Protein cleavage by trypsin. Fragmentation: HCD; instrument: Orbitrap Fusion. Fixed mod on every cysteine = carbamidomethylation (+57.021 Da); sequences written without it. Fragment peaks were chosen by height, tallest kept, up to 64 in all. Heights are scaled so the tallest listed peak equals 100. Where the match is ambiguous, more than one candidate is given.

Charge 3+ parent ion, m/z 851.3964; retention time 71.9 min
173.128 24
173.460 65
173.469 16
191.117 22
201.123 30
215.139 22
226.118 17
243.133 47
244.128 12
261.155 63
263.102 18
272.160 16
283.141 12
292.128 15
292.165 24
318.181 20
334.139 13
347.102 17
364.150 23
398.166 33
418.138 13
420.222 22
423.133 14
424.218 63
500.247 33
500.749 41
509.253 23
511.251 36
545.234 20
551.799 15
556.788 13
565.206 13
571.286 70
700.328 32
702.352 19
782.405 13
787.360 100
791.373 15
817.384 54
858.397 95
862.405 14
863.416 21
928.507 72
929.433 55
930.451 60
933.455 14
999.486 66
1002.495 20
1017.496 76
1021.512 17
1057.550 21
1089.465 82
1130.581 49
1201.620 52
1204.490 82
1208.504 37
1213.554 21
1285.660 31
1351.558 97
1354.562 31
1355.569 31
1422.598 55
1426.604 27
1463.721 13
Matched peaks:
mz,ion
261.16,y2+
424.22,y3+
571.29,y4+
700.33,y5+
787.36,y6+
858.40,y7+
929.43,y8+
1089.47,y9+
545.23,y9++
1204.49,y10+
1351.56,y11+
1422.60,y12+
292.13,b3+
420.22,b4+
702.35,b7+
817.38,b8+
1017.50,b10+
509.25,b10++
1130.58,b11+
1201.62,b12+
1463.72,b14+
244.13,y2-NH3+
500.25,b5-NH3+
999.49,b10-H2O+
556.79,b11-H2O++
173.13,int. IS-CO
201.12,int. IS
263.10,int. FD
272.16,int. SIA
283.14,int. PGQ
292.17,int. YK
334.14,int. AFD
347.10,int. DCA
364.15,int. SEF
398.17,int. PGQD
418.14,int. DCAA
423.13,int. FDC
511.25,int. PGQDI
First choice: AGYKPGQDISIAFDCAASEFYNK
Estimated probability: 99%
Other candidates: none in contention
PTMs: only the fixed ones
Backbone bonds with an ion: 16 of 22